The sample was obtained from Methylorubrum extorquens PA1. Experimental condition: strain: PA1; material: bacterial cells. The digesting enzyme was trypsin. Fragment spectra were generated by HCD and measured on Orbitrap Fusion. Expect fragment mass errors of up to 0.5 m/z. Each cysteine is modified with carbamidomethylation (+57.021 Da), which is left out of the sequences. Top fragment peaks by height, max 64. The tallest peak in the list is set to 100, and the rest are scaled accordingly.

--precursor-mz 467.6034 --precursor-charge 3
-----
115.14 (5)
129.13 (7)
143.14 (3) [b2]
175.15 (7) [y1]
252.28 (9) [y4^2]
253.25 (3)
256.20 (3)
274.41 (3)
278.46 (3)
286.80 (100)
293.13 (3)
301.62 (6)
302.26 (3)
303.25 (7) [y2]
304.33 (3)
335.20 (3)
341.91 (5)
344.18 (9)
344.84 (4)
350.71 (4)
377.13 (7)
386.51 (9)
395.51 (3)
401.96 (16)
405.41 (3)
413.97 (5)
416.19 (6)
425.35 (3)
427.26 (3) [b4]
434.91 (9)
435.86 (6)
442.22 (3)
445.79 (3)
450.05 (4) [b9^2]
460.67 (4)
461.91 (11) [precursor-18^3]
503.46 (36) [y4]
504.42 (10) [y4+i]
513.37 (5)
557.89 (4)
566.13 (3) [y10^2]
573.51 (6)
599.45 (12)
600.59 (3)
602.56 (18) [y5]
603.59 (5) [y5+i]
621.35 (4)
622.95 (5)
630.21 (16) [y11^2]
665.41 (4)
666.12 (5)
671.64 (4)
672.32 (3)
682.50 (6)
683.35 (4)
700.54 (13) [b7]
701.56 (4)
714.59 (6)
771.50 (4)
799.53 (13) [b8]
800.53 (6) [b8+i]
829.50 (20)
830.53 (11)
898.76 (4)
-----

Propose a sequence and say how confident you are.
AAQREGSVVSLKR
ID confidence: 99%

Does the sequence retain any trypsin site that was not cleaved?
The count is 2, after R4 and K12.

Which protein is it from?
Transketolase C-terminal domain-containing protein (BK022_25485, A0A1S1P0A3), residues 190 to 202 (not unique: other genes encoding it, 1).